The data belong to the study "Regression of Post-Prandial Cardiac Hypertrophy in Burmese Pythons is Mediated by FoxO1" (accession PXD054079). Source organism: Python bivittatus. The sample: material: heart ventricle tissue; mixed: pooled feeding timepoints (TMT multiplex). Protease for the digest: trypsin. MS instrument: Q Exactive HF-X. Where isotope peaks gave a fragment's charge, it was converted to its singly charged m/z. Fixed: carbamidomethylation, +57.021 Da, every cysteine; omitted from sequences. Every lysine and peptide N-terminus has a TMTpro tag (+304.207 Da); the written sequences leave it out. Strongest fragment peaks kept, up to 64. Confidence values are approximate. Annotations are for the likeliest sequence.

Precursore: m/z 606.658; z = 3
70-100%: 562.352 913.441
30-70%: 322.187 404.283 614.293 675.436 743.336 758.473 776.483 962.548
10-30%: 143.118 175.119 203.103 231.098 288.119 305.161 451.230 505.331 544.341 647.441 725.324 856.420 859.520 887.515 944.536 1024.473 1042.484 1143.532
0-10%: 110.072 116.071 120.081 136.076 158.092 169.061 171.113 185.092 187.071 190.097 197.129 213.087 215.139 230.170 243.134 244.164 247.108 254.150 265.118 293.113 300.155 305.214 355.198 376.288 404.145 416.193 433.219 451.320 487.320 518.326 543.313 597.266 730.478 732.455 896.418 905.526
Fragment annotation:
- 175.119: y1
- 322.187: y2
- 451.230: y3
- 614.293: y4
- 743.336: y5
- 856.420: y6
- 913.441: y7
- 1042.484: y8
- 1143.532: y9
- 404.283: b1
- 505.331: b2
- 562.352: b3
- 675.436: b4
- 776.483: b5
- 905.526: b6
- 962.548: b7
- 158.092: y1-NH3
- 305.161: y2-NH3
- 433.219: y3-H2O
- 597.266: y4-NH3
- 725.324: y5-H2O
- 896.418: y7-NH3
- 1024.473: y8-H2O
- 487.320: b2-H2O
- 544.341: b3-H2O
- 758.473: b5-H2O
- 887.515: b6-H2O
- 944.536: b7-H2O
- 376.288: a1
- 647.441: a4
- 143.118: int. GL-CO
- 169.061: int. EG-H2O
- 171.113: int. GL
- 187.071: int. EG
- 197.129: int. LT-H2O
- 203.103: int. TE-CO
- 213.087: int. TE-H2O
- 215.139: int. LT
- 231.098: int. TE
- 243.134: int. LE
- 265.118: int. EY-CO
- 288.119: int. TEG
- 293.113: int. EY
- 300.155: int. EGL
- 120.081: imm(F)
- 136.076: imm(Y)
- 305.214: intact tag
Proposed sequence: VTGLTEGLEYEFR
Estimated probability: 0.99
Alternatives: nothing close
Molecular formula: C76[13C]7H129N17[15N]2O26
Calculated mass: 1816.9532 Da
Share of listed intensity explained: 92%
Protein: Titin (TTN, A0A9F5I8Y1)
Protein positions: 19531-19543
Observed mass: 1816.952 Da
Order not shown by the fragments: none